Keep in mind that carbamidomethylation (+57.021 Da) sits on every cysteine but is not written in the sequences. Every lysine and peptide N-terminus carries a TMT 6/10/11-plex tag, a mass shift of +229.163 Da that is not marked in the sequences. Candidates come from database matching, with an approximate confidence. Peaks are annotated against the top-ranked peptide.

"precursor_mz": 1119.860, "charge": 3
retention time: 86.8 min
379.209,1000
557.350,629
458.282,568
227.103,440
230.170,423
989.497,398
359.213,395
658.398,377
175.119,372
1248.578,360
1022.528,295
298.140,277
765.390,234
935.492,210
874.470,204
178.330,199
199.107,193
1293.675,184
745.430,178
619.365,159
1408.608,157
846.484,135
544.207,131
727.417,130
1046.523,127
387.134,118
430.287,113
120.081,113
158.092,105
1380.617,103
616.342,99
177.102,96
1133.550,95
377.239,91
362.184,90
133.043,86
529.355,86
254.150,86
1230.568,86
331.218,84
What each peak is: y1+ 175.119, y3+ 379.209, y7+ 765.390, y9+ 935.492, y10+ 1022.528, y13+ 1293.675, b1+ 359.213, b2+ 458.282, b3+ 557.350, b4+ 658.398, b5+ 745.430, b6+ 874.470, b7+ 989.497, b8+ 1046.523, b9+ 1133.550, b10+ 1248.578, b11+ 1408.608, y1-NH3+ 158.092, y3-NH3+ 362.184, b5-H2O+ 727.417, b10-H2O+ 1230.568, a1+ 331.218, a2+ 430.287, a3+ 529.355, a6+ 846.484, a11+ 1380.617, PE-CO internal 199.107, PE internal 227.103, PEA internal 298.140, CPE internal 387.134, PEAMD internal 544.207, immonium F 120.081, immonium C(cam) 133.043, tag ion 230.170
Call: EVVTSEDGSDCPEAMDLGTLSGIGTLDGFR (prob. 99%)
Modifications: only the fixed ones; Monoisotopic mass: 3356.5591 Da; Bond coverage: 17 of 29; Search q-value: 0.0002; Organism: Homo sapiens

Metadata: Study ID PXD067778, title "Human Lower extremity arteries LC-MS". Derived from Homo sapiens. Recorded for this sample: material: lower extremity artery. Digestion was done with trypsin. Instrument = TripleTOF 5600; fragmentation = HCD.